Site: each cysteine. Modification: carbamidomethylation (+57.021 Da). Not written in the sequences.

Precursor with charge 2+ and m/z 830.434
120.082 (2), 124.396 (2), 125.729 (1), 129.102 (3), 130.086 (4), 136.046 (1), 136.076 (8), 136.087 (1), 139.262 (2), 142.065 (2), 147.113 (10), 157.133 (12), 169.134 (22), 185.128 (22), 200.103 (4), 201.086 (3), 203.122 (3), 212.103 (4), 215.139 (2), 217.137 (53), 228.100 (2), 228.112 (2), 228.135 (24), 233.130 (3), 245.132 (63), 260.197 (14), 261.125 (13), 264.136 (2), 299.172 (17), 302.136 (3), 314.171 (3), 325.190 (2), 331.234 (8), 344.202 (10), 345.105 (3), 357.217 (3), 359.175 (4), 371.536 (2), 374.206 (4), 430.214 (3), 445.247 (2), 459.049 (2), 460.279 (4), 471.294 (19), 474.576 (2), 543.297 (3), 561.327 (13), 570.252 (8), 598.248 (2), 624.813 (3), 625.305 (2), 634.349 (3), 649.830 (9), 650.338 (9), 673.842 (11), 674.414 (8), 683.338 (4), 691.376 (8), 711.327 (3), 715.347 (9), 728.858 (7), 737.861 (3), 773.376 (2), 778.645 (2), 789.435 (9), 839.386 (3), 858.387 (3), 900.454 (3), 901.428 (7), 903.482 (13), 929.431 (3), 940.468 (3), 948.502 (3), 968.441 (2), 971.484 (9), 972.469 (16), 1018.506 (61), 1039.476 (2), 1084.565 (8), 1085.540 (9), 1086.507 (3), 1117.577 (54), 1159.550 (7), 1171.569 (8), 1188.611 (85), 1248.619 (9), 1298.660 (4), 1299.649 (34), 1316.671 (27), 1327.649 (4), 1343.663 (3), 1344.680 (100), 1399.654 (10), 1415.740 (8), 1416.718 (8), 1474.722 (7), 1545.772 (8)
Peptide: LMVQAVDNDLTEALK - secure, 99%
Modified residues: none
Monoisotopic mass: 1658.8549 Da
Explained intensity: 59%
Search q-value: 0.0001
Order not shown by the fragments: L1-M2
Ions assigned: 1188.61 y11; 245.13 b2; 1018.51 y9; 1117.58 y10; 217.14 a2; 1299.65 y12-NH3; 1316.67 y12; 228.14 internal VQ; 185.13 internal AL; 299.17 internal VQA; 260.20 y2; 561.33 y5; 903.48 y8; 157.13 internal AL-CO; 147.11 y1; 344.20 b3; 649.83 y12-H2O^2+; 789.44 y7; 331.23 y3; 1415.74 y13; 674.41 y6; 200.10 internal QA; 359.18 internal MVQ; 1298.66 y12-H2O; 460.28 y4; 130.09 y1-NH3; 129.10 y1-H2O; 543.30 b5; 430.21 internal MVQA; 345.11 internal DND; 314.17 internal EAL; 302.14 internal TEA; 201.09 internal EA; 968.44 b9-H2O; 215.14 internal LT

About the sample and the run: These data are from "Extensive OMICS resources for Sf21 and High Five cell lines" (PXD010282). Species in the dataset: Spodoptera frugiperda and Trichoplusia ni. Digestion enzyme: trypsin. Processing: isotope clusters collapsed and converted to charge 1; other peaks left as measured.